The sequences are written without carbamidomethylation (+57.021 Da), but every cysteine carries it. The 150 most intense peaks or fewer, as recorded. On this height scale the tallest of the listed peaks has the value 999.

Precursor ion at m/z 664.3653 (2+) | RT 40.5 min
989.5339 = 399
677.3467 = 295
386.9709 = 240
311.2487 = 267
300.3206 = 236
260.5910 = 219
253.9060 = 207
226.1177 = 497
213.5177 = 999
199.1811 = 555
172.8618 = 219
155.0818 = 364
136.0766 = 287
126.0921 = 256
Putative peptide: GPALAIQSGDK(ac)TK
Conf.: highly likely
Other contenders: none
Modifications: acetylation on K11
Chemical formula: C57H98N16O20
Monoisotopic mass: 1326.7143 Da
Precursor error: +1.3 ppm
Explained intensity: 36%
Cleavages seen: 4 of 12
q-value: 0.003
Observed mass: 1326.716 Da
Stretches of unproven order: G1-P2, A5-Q7, S8-K13
Peak assignments: 126.09 = imm K(ac)-NH3, 155.08 = b2, 226.12 = b3, 677.35 = y6, 989.53 = y9

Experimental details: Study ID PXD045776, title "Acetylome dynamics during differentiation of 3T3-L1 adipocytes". Sample species: Mus musculus. Conditions of this sample: strain: 3T3-L1; material: differentiating adipocyte cells; extract: acetyl-lysine peptide immunoaffinity enrichment. The proteins underwent trypsin digestion. The instrument used was Q Exactive HF.